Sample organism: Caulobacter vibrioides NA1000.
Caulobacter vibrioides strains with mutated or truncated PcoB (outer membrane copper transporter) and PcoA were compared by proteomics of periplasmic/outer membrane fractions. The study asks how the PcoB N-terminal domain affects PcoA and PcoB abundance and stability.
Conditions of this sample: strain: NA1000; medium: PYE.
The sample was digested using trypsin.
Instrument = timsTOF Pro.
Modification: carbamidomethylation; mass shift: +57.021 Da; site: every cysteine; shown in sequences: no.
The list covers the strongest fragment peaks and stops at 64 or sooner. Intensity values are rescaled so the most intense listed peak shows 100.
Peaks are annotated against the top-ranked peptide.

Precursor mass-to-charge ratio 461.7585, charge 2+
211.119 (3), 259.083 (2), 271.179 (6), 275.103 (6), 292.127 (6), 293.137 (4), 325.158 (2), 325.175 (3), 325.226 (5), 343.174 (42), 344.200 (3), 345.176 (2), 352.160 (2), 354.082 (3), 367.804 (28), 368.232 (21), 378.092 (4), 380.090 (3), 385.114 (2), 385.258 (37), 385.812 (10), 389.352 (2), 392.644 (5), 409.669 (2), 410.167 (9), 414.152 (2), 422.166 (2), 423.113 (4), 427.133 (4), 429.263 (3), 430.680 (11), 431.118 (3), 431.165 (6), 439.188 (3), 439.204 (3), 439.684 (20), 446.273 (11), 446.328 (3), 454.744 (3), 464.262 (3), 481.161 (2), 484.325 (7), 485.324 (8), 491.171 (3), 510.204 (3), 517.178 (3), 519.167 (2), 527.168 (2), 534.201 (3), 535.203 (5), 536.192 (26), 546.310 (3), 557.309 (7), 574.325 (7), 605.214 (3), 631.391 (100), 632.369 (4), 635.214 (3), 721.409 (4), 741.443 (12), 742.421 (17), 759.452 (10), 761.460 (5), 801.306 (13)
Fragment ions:
- y3, 385.258
- y4, 484.325
- y5, 631.391
- y6, 759.452
- b2, 292.127
- b3, 439.204
- y2-NH3, 271.179
- y3-NH3, 368.232
- y6-NH3, 742.421
- b2-NH3, 275.103
- b3-NH3, 422.166
- int. FVP, 344.200
What it could be: {"YQFVPIR": "95%"}
Error: -5.2 ppm
Bonds covered: 4 of 6
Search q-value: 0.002
Taxon: Caulobacter vibrioides
Neutral mass: 921.502 Da
Specificity: one end was not made by the enzyme
Order not fixed by the main ion series: P5-R7